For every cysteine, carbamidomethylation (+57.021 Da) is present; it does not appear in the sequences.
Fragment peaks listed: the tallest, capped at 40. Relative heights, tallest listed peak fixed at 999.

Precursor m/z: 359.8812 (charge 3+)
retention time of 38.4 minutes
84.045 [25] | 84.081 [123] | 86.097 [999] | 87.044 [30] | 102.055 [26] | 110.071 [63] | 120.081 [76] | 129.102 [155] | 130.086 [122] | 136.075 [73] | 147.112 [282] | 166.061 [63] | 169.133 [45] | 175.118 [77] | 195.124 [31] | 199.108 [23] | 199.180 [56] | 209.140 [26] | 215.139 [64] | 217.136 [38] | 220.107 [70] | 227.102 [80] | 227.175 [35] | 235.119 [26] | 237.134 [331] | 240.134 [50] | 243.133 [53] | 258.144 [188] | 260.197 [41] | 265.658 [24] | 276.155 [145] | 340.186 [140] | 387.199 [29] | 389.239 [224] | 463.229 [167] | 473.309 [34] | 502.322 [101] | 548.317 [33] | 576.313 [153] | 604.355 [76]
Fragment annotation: 147.112 [y1 +K]; 276.155 [y2 +E]; 389.239 [y3 +I]; 195.124 [y3 2+]; 502.322 [y4 +L]; 237.134 [b2 +VH]; 463.229 [b4 +PE]; 576.313 [b5 +L]; 129.102 [y1-H2O]; 130.086 [y1-NH3]; 258.144 [y2-H2O]; 209.140 [a2]; 548.317 [a5]; 199.108 [PE-CO internal]; 199.180 [LL-CO internal]; 215.139 [EL-CO internal]; 227.102 [PE internal]; 227.175 [LL internal]; 235.119 [HP internal]; 243.133 [EL internal]; 340.186 [PEL internal]; 84.045 [immonium E-H2O]; 84.081 [immonium K-NH3]; 86.097 [immonium L/I]; 102.055 [immonium E]; 110.071 [immonium H]
Best match: VHPELLIEK
Confidence in the match: 99%
Mods: none; Elemental formula: C50H84N12O14; Calculated monoisotopic mass: 1076.6230 Da; Error: -1.1 ppm; Explained intensity: 83%; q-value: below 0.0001; Protein: HEAT repeat-containing protein 2 (100124160, A0A7M7LV92); Location: 813-821; Residues the ladder does not order: V1-H2, P3-E4

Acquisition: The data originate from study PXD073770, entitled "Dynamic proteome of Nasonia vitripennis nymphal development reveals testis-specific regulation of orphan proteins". Sample species: Nasonia vitripennis. The peptides come from proteins digested with trypsin. MS used: Q Exactive HF.